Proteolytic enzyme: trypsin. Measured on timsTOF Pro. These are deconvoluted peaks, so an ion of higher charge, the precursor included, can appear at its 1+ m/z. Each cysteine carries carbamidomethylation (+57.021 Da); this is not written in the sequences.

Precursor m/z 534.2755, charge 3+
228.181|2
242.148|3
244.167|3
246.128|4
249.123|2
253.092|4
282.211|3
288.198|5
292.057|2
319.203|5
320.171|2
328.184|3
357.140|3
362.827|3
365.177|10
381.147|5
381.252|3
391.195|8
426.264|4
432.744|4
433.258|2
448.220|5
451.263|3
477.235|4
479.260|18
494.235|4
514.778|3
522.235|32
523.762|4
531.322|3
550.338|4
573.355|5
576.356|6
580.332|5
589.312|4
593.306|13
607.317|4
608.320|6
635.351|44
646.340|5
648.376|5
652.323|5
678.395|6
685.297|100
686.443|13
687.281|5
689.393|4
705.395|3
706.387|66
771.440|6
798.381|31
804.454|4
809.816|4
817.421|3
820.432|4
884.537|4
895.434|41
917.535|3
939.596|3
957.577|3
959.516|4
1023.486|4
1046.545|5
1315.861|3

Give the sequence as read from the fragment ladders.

Converting the precursor at m/z 534.2755 (3+) to neutral mass gives 1599.805 Da.

In the y series, reading runs from the C-terminus and begins at water plus a proton (19.018):
y? 391.195: +372.177 = a mass that would fit W + W
y? 522.235: +131.040 = M
y? 685.297: +163.062 = Y
y? 798.381: +113.084 = L/I
y? 895.434: +97.053 = P
y? 1023.486: +128.052 = possibly Q, or A + G (order not shown)
What is left from the last y ion to MH+: 577.33 = a gap, left open

Take a proton (1.007) as the start and read the b series from the N-terminus:
b2 253.092: +252.085 = possibly D + H (order not shown)
b4 479.260: +226.168 = a mass that would fit L/I + L/I
b? 635.351: +156.091 = possibly R, or G + V (order not shown)
b? 706.387: +71.036 = A

b 479.260 plus y 1023.486 differs from the neutral mass plus two protons by 99.07 = V
b 635.351 plus y 1023.486 differs from the neutral mass plus two protons by 57.02 = G

So far the sequence reads [252.085][226.168]VGAPLYM[372.177], with masses in place of the unread parts. L = Leu or Ile.

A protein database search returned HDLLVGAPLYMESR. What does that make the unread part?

HD accounts for the 252.085 gap (calc. 252.086).
LL accounts for the 226.168 gap (calc. 226.168).
ESR accounts for the 372.177 gap (calc. 372.176).
Its calculated mass is 1599.808 Da, and the precursor gives 1599.805.

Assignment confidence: 0.99
Peak identities: b2 = 253.092, y3 = 391.195, y7++ = 448.220, a4 = 451.263, b4 = 479.260, y4 = 522.235, b6 = 635.351, a7 = 678.395, y5 = 685.297, b7 = 706.387, y6 = 798.381, y7 = 895.434, y9 = 1023.486